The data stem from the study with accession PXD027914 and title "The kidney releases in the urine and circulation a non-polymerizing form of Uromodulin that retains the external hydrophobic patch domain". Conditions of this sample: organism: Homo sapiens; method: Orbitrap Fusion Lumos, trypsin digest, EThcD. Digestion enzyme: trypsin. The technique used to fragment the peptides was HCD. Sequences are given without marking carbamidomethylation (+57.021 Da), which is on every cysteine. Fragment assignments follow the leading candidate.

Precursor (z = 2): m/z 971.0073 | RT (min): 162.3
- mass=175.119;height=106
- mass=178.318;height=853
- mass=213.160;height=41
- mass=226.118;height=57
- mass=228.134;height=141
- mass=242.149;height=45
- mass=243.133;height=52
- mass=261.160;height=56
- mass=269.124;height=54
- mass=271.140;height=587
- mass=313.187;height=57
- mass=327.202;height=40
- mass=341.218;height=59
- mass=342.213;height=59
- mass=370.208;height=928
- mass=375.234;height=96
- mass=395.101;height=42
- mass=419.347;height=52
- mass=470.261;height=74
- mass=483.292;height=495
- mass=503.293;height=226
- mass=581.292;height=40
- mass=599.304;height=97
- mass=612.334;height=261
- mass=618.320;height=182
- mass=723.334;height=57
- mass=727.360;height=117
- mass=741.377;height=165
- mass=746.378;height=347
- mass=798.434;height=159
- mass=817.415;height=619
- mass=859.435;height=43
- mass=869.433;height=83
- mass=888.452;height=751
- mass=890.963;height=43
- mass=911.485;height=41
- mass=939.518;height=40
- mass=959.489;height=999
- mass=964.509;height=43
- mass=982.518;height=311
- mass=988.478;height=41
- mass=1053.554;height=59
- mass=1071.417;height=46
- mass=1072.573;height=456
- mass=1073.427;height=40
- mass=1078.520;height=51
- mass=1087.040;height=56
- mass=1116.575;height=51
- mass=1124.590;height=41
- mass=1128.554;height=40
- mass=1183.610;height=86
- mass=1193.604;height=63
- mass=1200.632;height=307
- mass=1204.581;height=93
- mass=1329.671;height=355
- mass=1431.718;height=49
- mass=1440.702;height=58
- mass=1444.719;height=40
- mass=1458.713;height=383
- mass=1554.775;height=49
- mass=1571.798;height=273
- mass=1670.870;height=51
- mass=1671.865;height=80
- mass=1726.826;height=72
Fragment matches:
175.119: y1
375.234: y3
503.293: y4
618.320: y5
746.378: y6
817.415: y7
888.452: y8
959.489: y9
1072.573: y10
1200.632: y11
1329.671: y12
1458.713: y13
1571.798: y14
1670.870: y15
271.140: b2
370.208: b3
483.292: b4
612.334: b5
741.377: b6
869.433: b7
982.518: b8
1053.554: b9
1124.590: b10
1183.610: y11-NH3
1440.702: y13-H2O
1554.775: y14-NH3
890.963: y16-H2O^2
964.509: b8-H2O
342.213: a3
213.160: int. VL
228.134: int. QV
242.149: int. QL
243.133: int. LE
313.187: int. QLA
327.202: int. LAAA
341.218: int. QVL
470.261: int. QVLE
1671.865: y15 isotope
Assignment: (+43.01)-VQVLEEQLAAAQDQSLR (highly likely, 85%)
Mods: carbamylation on the N-terminus
Elemental formula: C81H137N25O30
Precursor error: +1.9 ppm
Explained intensity: 79%
Bond coverage: 14 of 16
Precursor neutral mass: 1940.000 Da
Order not shown by the fragments: V1-Q2, S15-L16